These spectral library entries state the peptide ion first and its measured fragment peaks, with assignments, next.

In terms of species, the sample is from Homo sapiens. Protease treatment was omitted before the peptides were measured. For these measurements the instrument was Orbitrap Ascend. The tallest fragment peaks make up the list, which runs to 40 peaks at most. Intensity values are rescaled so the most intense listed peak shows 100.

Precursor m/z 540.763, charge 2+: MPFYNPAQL
116.071	3	?
120.081	5	immonium F
129.102	4	?
132.102	5	y1+
136.076	6	immonium Y
166.087	3	?
169.097	2	int PA
197.129	6	?
217.134	2	int PF-CO
242.150	25	y2-H2O+
243.134	19	y2-NH3+
245.128	2	int PF
260.161	6	y2+
297.156	5	int PAQ
376.169	7	b3+
408.191	5	int PFY
428.251	2	y4+
522.235	12	int PFYN
577.279	3	?
608.255	3	?
625.280	3	a5+
636.248	5	b5-NH3+
653.276	100	b5+
673.299	4	?
679.292	3	?
688.404	2	?
690.325	3	int PFYNPA
733.302	3	b6-NH3+
745.369	2	?
750.330	2	b6+
772.349	2	?
776.348	2	?
793.374	4	a7+
804.336	10	b7-NH3+
818.385	2	?
821.366	27	b7+
838.395	3	?
871.423	4	?
914.506	4	?
949.424	7	b8+
Confidence in the match: 98%

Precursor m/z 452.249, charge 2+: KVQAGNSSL
110.071	14	?
115.087	19	?
129.102	37	?
132.102	25	y1+
136.062	18	?
136.076	14	?
143.082	15	?
173.092	8	?
176.859	8	?
184.073	11	?
195.113	10	?
201.087	8	?
201.123	10	y2-H2O+
219.134	32	y2+
235.145	18	?
311.161	9	?
334.180	20	b7-H2O++
343.187	11	b7++
356.232	9	b3+
370.281	10	?
395.707	13	?
396.200	31	?
402.215	8	?
484.288	14	b5+
523.411	8	?
561.298	57	?
598.333	18	b6+
605.452	11	?
642.359	26	?
667.354	30	b7-H2O+
685.364	24	b7+
690.343	27	?
692.343	11	?
754.384	14	b8-H2O+
755.372	20	b8-NH3+
761.380	42	?
772.397	25	b8+
805.425	22	?
825.905	13	?
903.497	100	precursor+
Confidence in the match: 99%

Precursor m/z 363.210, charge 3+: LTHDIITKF
110.071	33	immonium H
120.081	76	immonium F
129.102	100	?
136.076	35	?
166.087	26	y1+
187.108	9	?
187.144	12	a2+
195.088	9	?
211.119	13	?
212.139	10	?
228.146	7	?
230.150	43	?
239.114	33	?
253.093	25	?
294.181	22	y2+
306.160	12	?
354.141	34	int THD
395.226	17	y3+
400.231	20	?
417.193	8	?
419.244	36	?
428.226	57	?
439.229	8	a4+
449.216	7	b4-H2O+
467.225	71	b4+
508.305	20	?
530.277	16	?
541.309	12	?
548.287	30	?
552.314	9	a5+
562.298	11	b5-H2O+
580.310	29	b5+
663.344	8	?
676.388	10	?
727.448	12	?
736.427	9	y6+
795.448	12	?
823.442	15	?
873.482	13	y7+
974.532	16	y8+
Confidence in the match: 98%

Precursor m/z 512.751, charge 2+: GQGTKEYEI
129.066	7	?
129.102	8	?
132.102	13	y1+
136.076	6	immonium Y
141.066	3	?
152.035	9	?
169.061	12	b2-NH3+
173.092	25	?
183.113	7	?
184.074	8	?
186.087	12	b2+
197.129	5	?
230.114	7	?
243.134	12	y2-H2O+
339.167	28	?
401.215	3	?
416.216	4	int GTKE
438.752	4	?
452.252	4	?
453.236	29	?
495.233	3	?
573.300	20	?
579.276	6	?
686.382	13	?
690.311	4	?
692.352	10	?
708.322	14	?
747.337	5	b7-NH3+
764.359	15	b7+
782.399	3	y6+
796.432	8	?
821.411	8	y7-H2O+
835.439	5	?
839.415	48	y7+
852.466	9	?
858.367	4	?
875.394	4	b8-H2O+
876.379	11	b8-NH3+
893.401	37	b8+
1023.562	100	?
Confidence in the match: 99%